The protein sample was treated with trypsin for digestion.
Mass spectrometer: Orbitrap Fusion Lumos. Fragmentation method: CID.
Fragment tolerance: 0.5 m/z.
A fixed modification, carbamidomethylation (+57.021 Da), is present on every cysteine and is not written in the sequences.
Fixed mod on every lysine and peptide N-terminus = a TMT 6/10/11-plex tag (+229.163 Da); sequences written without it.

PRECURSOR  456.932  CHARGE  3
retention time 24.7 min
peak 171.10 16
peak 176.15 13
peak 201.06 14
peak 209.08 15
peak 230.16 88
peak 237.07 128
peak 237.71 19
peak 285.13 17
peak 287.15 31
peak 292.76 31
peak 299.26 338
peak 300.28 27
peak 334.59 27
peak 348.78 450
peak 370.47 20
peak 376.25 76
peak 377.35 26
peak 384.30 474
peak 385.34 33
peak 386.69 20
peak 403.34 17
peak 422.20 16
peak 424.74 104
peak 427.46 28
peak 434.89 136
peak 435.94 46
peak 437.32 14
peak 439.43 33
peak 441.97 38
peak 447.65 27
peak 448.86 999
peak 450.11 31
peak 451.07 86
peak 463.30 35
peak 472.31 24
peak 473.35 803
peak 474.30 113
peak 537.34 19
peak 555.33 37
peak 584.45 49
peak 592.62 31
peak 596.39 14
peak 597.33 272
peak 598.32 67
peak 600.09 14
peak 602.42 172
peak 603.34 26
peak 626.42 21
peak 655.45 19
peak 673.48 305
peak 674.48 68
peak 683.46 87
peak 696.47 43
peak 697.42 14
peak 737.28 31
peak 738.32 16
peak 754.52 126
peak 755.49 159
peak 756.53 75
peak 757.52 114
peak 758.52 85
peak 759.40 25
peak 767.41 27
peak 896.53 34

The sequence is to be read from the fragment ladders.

The precursor's neutral mass is 1367.774 Da, given m/z 456.932 and charge 3+.

y ladder, starting at 19.018 for water plus a proton, read from the C-terminus:
y1 376.25: +357.23 = K(+229.16)
y2 473.35: +97.10 = P
y3 602.42: +129.07 = E
y4 673.48: +71.06 = A
Remaining mass between the last y ion and MH+: 695.30 = a gap of unknown composition

With a proton (1.007) as the starting point, the b ladder from the N-terminus reads:
b(n) 597.33: +596.32 = a gap of unknown composition
b(n) 696.47: +99.14 = V
b(n) 767.41: +70.94 = A
b(n) 896.53: +129.12 = E
Step from the final b ion to the whole peptide (MH+ - H2O): 454.24 = possibly K(+229.16) + P

Together the steps give [596.32 Da]VAEPK, with each open stretch written as its mass.

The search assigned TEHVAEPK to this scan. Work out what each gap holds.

(tmt)-TEH weighs 596.312, for the gap of 596.32.
Calculated mass 1367.781 Da; observed 1367.774 Da.

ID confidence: 0.98
Interpreted peaks: 448.86 = b6^2+ | 473.35 = y2 | 384.30 = b5^2+ | 348.78 = b4^2+ | 299.26 = b3^2+ | 673.48 = y4 | 597.33 = b3 | 602.42 = y3 | 755.49 = y5-17 | 237.07 = y2^2+ | 754.52 = y5-18 | 474.30 = y2 M+1 | 451.07 = parent-18^3+ | 376.25 = y1 | 756.53 = y5-17 M+1 | 674.48 = y4 M+1 | 598.32 = b3 M+1 | 584.45 = y3-18 | 696.47 = b4 | 896.53 = b6 | 767.41 = b5 | 377.35 = y1 M+1 | 603.34 = y3 M+1 | 697.42 = b4 M+1